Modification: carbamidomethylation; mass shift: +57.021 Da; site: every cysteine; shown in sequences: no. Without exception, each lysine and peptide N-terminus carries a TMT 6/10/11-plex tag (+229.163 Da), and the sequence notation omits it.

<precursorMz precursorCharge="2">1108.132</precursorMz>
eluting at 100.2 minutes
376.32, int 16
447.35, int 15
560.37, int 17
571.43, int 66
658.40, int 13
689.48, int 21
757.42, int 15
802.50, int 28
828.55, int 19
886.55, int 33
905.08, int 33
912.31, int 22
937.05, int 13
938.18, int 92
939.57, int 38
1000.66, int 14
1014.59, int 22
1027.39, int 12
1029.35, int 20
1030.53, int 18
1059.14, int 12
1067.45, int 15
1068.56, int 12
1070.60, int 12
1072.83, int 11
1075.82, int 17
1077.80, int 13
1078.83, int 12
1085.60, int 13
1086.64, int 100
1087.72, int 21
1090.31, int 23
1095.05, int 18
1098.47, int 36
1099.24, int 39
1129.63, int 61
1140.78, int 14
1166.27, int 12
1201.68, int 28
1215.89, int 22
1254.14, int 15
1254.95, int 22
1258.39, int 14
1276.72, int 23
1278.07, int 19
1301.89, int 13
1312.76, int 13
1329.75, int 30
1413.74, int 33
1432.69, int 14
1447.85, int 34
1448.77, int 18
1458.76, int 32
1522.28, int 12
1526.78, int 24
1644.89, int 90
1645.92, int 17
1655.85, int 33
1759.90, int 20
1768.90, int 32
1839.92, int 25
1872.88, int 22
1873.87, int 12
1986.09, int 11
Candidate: LLDSVEQDFHLEIAK (high)
Modified residues: only the fixed ones; Intensity explained: 61%; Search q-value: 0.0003
Peak assignments:
y1: 376.32
y2: 447.35
y3: 560.37
y4: 689.48
y5: 802.50
y6: 939.57
y7: 1086.64
y8: 1201.68
y9: 1329.75
y10: 1458.76
y12: 1644.89
y13: 1759.90
y14: 1872.88
y14^2+: 937.05
b3: 571.43
b4: 658.40
b5: 757.42
b6: 886.55
b7: 1014.59
b8: 1129.63
b9: 1276.72
b10: 1413.74
b11: 1526.78
b12: 1655.85
b12^2+: 828.55
b13: 1768.90
b14: 1839.92
y9-17: 1312.76
prec-18^2+: 1099.24
y7 iso1: 1087.72
y12 iso1: 1645.92
y14 iso1: 1873.87

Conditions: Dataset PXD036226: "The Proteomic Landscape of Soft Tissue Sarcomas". The sample is from Homo sapiens. Conditions of this sample: material: formalin-fixed paraffin-embedded tumour tissue; clinical group: soft tissue sarcoma; mixed: 10 sarcoma patient samples plus pooled reference; fraction: high-pH fraction 04. Proteins were digested with trypsin. Data were collected with CID fragmentation on Orbitrap Fusion Lumos. Expect fragment mass errors of up to 0.5 m/z.